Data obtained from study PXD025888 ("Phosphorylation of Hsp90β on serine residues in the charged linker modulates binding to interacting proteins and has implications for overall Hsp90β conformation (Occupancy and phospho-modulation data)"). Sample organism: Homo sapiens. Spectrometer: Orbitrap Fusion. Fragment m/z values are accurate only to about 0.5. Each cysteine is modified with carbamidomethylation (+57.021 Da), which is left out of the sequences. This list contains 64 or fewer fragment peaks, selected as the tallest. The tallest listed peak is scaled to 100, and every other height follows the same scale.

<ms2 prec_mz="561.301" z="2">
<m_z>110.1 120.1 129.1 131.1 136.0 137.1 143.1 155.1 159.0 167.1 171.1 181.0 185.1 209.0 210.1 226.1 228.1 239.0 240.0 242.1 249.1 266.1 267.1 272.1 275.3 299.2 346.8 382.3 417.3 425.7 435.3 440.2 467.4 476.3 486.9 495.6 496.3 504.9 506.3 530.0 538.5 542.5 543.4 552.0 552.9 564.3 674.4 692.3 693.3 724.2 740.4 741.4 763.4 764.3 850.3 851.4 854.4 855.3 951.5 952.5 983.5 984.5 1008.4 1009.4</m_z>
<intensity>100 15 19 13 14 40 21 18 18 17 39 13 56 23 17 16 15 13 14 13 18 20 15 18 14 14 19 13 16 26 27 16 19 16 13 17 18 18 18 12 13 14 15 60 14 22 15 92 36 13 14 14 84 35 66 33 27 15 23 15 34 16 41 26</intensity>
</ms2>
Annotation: {"y1 +R(+10.01)": 185.1, "y3 +HL": 435.3, "y4 +A": 506.3, "y6 +EG": 692.3, "y6++": 346.8, "y7 +A": 763.4, "y7++": 382.3, "y8 +S": 850.3, "y8++": 425.7, "y9 +T": 951.5, "y9++": 476.3, "y10 +G": 1008.4, "y10++": 504.9, "b2 +LG": 171.1, "b3 +T": 272.1, "y1-H2O": 167.1, "y6-H2O": 674.4, "a2": 143.1, "precursor-H2O++": 552.0, "immonium H": 110.1, "y6 isotope": 693.3, "y7 isotope": 764.3, "y8 isotope": 851.4, "y9 isotope": 952.5, "y10 isotope": 1009.4}
Best hit: LGTSAEGAHLR(+10.01), 99%
Modified residues: a heavy SILAC label on R11 | Molecular formula: C40[13C]6H78N12[15N]4O16 | Monoisotopic mass: 1120.5864 Da | Explained intensity: 58% | Cleavages seen: 8 of 10 | Protein: Rab3 GTPase-activating protein catalytic subunit (RAB3GAP1, Q15042) | Position in protein: 661-671 | Protein's organism: Homo sapiens | Measured neutral mass: 1120.587 Da